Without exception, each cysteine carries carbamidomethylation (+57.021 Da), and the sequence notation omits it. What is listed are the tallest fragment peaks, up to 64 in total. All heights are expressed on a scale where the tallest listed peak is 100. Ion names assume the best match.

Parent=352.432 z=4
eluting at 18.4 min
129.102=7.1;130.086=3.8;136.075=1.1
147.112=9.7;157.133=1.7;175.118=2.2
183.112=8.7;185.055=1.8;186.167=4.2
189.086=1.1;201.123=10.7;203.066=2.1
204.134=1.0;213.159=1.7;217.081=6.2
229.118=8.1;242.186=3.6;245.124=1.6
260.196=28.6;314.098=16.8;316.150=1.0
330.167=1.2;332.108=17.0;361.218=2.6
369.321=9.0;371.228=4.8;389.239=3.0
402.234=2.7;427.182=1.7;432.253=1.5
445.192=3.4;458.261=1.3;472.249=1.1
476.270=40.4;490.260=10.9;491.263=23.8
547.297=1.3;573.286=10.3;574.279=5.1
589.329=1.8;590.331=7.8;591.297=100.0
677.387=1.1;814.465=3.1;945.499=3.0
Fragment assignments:
- y1, 147.112
- y2, 204.134
- y4, 402.234
- y6, 677.387
- y7, 814.465
- y8^2, 472.249
- y1-H2O, 129.102
- y1-NH3, 130.086
- imm. Y, 136.075
Best hit: VSNYEHFKPTGK
Assignment confidence: 90%
Modifications: none; Formula: C64H95N17O19; Monoisotopic mass: 1405.6990 Da; Matched intensity: 8%; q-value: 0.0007; Protein's organism: Drosophila melanogaster; Stretches of unproven order: V1-Y4, F7-K8, P9-T10

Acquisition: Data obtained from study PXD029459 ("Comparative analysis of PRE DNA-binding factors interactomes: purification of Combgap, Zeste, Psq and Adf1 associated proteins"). The analysed material came from Drosophila melanogaster. Sample conditions: strain: S2 cells; material: nuclear extract; extract: immunoprecipitation eluate. Enzyme used for proteolysis: trypsin. The instrument in this experiment was Orbitrap Fusion Lumos.